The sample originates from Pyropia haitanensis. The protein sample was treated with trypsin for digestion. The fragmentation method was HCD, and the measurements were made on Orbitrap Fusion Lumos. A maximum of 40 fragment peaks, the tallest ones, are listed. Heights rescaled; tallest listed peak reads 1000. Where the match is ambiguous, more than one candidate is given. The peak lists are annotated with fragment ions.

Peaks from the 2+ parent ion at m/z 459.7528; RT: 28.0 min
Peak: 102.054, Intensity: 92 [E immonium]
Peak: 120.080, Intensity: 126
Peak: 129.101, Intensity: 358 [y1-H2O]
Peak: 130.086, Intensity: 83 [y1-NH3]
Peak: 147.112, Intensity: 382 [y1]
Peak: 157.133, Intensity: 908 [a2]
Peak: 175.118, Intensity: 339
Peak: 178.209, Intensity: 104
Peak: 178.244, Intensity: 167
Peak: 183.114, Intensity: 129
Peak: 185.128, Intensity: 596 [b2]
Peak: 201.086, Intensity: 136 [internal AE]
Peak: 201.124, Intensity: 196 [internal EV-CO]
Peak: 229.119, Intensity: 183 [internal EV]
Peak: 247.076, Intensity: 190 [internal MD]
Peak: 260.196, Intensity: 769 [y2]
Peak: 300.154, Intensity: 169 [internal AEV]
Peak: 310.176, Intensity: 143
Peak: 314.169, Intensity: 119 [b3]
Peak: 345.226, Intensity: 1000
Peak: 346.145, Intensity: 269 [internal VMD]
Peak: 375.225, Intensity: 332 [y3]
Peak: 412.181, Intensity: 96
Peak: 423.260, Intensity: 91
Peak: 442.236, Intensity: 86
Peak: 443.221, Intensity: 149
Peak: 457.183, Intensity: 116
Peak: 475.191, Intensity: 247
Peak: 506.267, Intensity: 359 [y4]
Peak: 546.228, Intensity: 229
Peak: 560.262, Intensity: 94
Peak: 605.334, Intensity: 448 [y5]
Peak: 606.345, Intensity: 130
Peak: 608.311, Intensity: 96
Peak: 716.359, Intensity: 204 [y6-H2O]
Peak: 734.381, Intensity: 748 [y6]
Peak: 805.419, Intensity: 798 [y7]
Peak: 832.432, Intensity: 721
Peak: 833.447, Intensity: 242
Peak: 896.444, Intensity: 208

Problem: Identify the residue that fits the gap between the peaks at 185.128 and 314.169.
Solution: A residue mass of 129.043, that of glutamate (E), matches the observed gap of 129.041.

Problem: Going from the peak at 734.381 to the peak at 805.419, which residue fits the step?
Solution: The distance between the peaks is 71.038, which fits the residue mass of alanine (A), 71.037.

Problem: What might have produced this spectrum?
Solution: LAEVMDIK
Confidence: confident, 99%